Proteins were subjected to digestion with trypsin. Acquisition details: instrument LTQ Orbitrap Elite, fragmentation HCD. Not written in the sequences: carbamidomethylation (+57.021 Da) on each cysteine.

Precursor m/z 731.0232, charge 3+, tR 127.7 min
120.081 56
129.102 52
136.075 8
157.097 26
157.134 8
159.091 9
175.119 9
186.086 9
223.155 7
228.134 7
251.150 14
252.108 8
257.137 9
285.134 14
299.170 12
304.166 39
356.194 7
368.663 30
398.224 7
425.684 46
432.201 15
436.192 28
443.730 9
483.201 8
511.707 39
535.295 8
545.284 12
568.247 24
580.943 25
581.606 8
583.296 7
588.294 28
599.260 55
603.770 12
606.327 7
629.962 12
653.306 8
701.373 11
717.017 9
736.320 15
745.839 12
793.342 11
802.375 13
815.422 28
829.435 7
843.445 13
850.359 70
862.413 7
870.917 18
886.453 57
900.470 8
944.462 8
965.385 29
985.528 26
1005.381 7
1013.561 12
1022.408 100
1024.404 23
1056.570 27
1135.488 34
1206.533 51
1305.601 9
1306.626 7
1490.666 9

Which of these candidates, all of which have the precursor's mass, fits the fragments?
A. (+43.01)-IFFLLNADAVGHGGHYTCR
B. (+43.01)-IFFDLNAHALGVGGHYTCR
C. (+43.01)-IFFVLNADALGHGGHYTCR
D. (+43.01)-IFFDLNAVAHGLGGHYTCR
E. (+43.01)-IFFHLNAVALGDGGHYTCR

Candidate E.

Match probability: 0.90
Peak identities:
120.081  Imm-F
129.102  a1
136.075  Imm-Y
157.097  b1
175.119  y1
186.086  int. NA
223.155  int. HL-CO
228.134  int. LN
251.150  int. HL
252.108  int. GGH
257.137  int. FH-CO
285.134  int. FH
299.170  int. LNA
304.166  b2
356.194  int. NAVA
368.663  y5 2+
425.684  y7 2+
432.201  int. FFH
436.192  y3
443.730  b7 2+
483.201  y8 2+
511.707  y9 2+
545.284  int. FFHL
568.247  y10 2+
580.943  y16 3+
588.294  b4
599.260  y4
603.770  y11 2+
653.306  y12 2+
701.373  b5
736.320  y5
745.839  y14 2+
793.342  y6
802.375  y15 2+
815.422  b6
850.359  y7
862.413  y16-NH3 2+
870.917  y16 2+
886.453  b7
944.462  y17 2+
965.385  y8
985.528  b8
1005.381  y9-NH3
1022.408  y9
1056.570  b9
1135.488  y10
1206.533  y11
1305.601  y12
1490.666  y14